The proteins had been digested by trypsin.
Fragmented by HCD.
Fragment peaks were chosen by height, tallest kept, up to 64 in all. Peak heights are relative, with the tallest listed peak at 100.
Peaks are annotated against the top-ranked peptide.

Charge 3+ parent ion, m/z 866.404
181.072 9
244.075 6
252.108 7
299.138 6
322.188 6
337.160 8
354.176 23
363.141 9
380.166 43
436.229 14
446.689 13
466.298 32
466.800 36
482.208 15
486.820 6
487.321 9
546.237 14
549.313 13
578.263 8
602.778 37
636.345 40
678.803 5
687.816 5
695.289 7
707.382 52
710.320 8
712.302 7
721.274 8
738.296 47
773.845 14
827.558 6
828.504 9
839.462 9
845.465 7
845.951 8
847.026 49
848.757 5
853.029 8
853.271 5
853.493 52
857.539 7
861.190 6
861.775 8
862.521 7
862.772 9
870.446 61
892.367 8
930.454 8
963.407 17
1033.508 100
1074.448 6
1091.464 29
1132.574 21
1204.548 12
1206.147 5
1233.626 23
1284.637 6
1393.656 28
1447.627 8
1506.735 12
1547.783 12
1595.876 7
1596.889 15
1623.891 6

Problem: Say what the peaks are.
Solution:
1033.508: y8+
870.446: y7+
707.382: y6+
738.296: b6+
380.166: b3+
636.345: y5+
602.778: b11++
1091.464: b10+
1393.656: y11+
354.176: internal-PGAQ
1233.626: y10+
1132.574: y9+
963.407: b9+
482.208: b9++
546.237: b10++
436.229: y3+
773.845: b14-H2O++
446.689: b8++
549.313: y4+
1204.548: b11+
1506.735: y12+
363.141: b3-NH3+
181.072: b1+
721.274: b6-NH3+
892.367: b8+
1447.627: b13-H2O+
578.263: b5+
930.454: y16++
252.108: b2+
1074.448: b10-NH3+
322.188: y2+

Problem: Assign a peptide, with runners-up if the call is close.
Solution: {"[Carbamyl]-HAQPTC[Carbamidomethyl]PGAQLC[Carbamidomethyl]TVYYASLNFR": 0.99}

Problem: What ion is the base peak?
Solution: m/z 1033.508 is y8+: the last 8 residues (YYASLNFR), charge 1+.

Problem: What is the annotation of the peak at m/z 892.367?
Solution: The m/z 892.367 peak is b8+, meaning the first 8 residues (HAQPTCPG), charge 1+.

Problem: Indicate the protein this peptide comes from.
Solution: Fatty acid synthase (FASN, P49327), residues 1553 to 1574.

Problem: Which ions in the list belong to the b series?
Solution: b1, b2, b3, b5, b6, b8, b9, b10 and b11.